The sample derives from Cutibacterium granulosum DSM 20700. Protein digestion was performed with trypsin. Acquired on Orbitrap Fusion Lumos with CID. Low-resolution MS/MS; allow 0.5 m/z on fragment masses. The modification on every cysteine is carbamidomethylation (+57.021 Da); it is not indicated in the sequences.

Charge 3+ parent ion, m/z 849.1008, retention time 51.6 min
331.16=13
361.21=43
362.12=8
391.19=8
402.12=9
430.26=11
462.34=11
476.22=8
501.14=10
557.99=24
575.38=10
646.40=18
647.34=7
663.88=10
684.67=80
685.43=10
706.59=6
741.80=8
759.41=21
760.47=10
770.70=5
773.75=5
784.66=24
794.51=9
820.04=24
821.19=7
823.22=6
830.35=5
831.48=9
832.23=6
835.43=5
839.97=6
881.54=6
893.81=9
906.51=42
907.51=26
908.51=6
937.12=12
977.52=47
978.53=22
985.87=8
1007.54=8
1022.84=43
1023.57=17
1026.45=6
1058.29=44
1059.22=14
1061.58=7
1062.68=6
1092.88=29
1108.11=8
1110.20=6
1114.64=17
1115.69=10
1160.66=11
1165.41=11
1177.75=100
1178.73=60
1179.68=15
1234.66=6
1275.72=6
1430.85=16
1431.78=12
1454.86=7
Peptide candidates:
1. AHLDRIEQVDGPVHAFLAVDGER selected as M+1 (65%)
2. AHLDRIEQ(deam)VDGPVHAFLAVDGER (15%)
Source protein: Glutamyl-tRNA(Gln) amidotransferase subunit A (gatA, A0A9X5LTY4); Residues: 29-51
Assigned peaks under the best match:
m/z 361.21: y3
m/z 476.22: y4
m/z 575.38: y5
m/z 646.40: y6
m/z 759.41: y7
m/z 906.51: y8
m/z 977.52: y9
m/z 1114.64: y10
m/z 557.99: y10^2+
m/z 684.67: y13^2+
m/z 706.59: b6
m/z 835.43: b7
m/z 1177.75: b10
m/z 1234.66: b11
m/z 1430.85: b13
m/z 784.66: b14^2+
m/z 820.04: b15^2+
m/z 893.81: b16^2+
m/z 1092.88: b20^2+
m/z 1160.66: b10-NH3
m/z 362.12: y3 isotope
m/z 647.34: y6 isotope
m/z 760.47: y7 isotope
m/z 907.51: y8 isotope
m/z 978.53: y9 isotope
m/z 1115.69: y10 isotope
m/z 1178.73: b10 isotope
m/z 1431.78: b13 isotope